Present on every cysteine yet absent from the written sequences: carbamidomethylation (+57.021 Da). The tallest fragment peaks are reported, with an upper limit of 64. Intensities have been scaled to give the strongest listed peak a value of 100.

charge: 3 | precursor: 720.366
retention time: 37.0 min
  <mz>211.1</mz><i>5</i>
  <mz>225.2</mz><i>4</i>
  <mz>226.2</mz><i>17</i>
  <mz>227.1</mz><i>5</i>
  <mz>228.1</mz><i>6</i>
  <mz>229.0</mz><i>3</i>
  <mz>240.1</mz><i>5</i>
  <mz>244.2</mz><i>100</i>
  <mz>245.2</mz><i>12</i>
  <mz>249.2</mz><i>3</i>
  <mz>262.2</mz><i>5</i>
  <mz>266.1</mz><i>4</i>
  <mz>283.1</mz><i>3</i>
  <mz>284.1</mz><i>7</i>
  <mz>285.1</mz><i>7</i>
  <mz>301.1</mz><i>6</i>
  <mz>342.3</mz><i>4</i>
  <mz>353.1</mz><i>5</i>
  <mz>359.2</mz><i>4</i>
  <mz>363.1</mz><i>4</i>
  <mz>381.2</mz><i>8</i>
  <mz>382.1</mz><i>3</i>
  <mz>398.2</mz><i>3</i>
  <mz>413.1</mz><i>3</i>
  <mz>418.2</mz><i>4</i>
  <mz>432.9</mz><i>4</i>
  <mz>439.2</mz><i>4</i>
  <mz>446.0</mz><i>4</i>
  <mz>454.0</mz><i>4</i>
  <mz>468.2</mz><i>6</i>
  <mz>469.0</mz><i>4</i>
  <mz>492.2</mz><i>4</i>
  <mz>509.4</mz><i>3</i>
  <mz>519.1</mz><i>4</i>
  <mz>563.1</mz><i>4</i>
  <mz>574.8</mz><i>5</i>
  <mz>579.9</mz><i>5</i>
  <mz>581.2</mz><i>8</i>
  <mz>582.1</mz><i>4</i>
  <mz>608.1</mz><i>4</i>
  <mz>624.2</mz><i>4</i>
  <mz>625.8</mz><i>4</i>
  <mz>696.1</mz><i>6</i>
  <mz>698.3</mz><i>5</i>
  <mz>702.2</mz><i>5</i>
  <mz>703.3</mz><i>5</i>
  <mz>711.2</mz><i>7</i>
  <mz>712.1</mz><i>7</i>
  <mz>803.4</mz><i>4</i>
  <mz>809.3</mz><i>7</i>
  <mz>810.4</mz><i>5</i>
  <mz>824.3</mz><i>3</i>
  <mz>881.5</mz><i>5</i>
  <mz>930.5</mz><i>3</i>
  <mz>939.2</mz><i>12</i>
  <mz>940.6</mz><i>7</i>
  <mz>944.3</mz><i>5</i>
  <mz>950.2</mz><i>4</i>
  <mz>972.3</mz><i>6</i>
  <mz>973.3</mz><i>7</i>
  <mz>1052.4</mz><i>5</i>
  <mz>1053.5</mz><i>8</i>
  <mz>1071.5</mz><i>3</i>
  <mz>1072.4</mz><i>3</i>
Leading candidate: LGINGENM(+15.99)VYLDLSHKDPK
Assignment confidence: confident
Mods: oxidation on M8 | Monoisotopic mass: 2158.0729 Da | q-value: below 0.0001 | Species: Bacillus subtilis | Order taken from the database: L1-I3, G5-N7, M8-V9, H15-K16, P18-K19
Peak identities:
  <mz>211.1</mz><i>5</i> ?
  <mz>225.2</mz><i>4</i> ?
  <mz>226.2</mz><i>17</i> y2-H2O
  <mz>227.1</mz><i>5</i> ?
  <mz>228.1</mz><i>6</i> ?
  <mz>229.0</mz><i>3</i> ?
  <mz>240.1</mz><i>5</i> ?
  <mz>244.2</mz><i>100</i> y2
  <mz>245.2</mz><i>12</i> ?
  <mz>249.2</mz><i>3</i> ?
  <mz>262.2</mz><i>5</i> ?
  <mz>266.1</mz><i>4</i> b3-H2O
  <mz>283.1</mz><i>3</i> ?
  <mz>284.1</mz><i>7</i> b3
  <mz>285.1</mz><i>7</i> ?
  <mz>301.1</mz><i>6</i> ?
  <mz>342.3</mz><i>4</i> ?
  <mz>353.1</mz><i>5</i> ?
  <mz>359.2</mz><i>4</i> y3
  <mz>363.1</mz><i>4</i> ?
  <mz>381.2</mz><i>8</i> b4-NH3
  <mz>382.1</mz><i>3</i> ?
  <mz>398.2</mz><i>3</i> b4
  <mz>413.1</mz><i>3</i> ?
  <mz>418.2</mz><i>4</i> ?
  <mz>432.9</mz><i>4</i> ?
  <mz>439.2</mz><i>4</i> ?
  <mz>446.0</mz><i>4</i> ?
  <mz>454.0</mz><i>4</i> ?
  <mz>468.2</mz><i>6</i> ?
  <mz>469.0</mz><i>4</i> ?
  <mz>492.2</mz><i>4</i> ?
  <mz>509.4</mz><i>3</i> ?
  <mz>519.1</mz><i>4</i> ?
  <mz>563.1</mz><i>4</i> ?
  <mz>574.8</mz><i>5</i> ?
  <mz>579.9</mz><i>5</i> ?
  <mz>581.2</mz><i>8</i> ?
  <mz>582.1</mz><i>4</i> ?
  <mz>608.1</mz><i>4</i> ?
  <mz>624.2</mz><i>4</i> y5
  <mz>625.8</mz><i>4</i> ?
  <mz>696.1</mz><i>6</i> ?
  <mz>698.3</mz><i>5</i> b7
  <mz>702.2</mz><i>5</i> ?
  <mz>703.3</mz><i>5</i> ?
  <mz>711.2</mz><i>7</i> y6
  <mz>712.1</mz><i>7</i> ?
  <mz>803.4</mz><i>4</i> ?
  <mz>809.3</mz><i>7</i> ?
  <mz>810.4</mz><i>5</i> ?
  <mz>824.3</mz><i>3</i> y7
  <mz>881.5</mz><i>5</i> y15^2
  <mz>930.5</mz><i>3</i> ?
  <mz>939.2</mz><i>12</i> y8
  <mz>940.6</mz><i>7</i> ?
  <mz>944.3</mz><i>5</i> b9
  <mz>950.2</mz><i>4</i> ?
  <mz>972.3</mz><i>6</i> ?
  <mz>973.3</mz><i>7</i> ?
  <mz>1052.4</mz><i>5</i> y9
  <mz>1053.5</mz><i>8</i> ?
  <mz>1071.5</mz><i>3</i> ?
  <mz>1072.4</mz><i>3</i> ?

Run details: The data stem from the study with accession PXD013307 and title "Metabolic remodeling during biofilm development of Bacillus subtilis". Organism of origin: Bacillus subtilis subsp. subtilis NCIB 3610 = ATCC 6051 = DSM 10. Proteins were subjected to digestion with trypsin. The technique used to fragment the peptides was HCD. Low-resolution MS/MS; allow 0.5 m/z on fragment masses.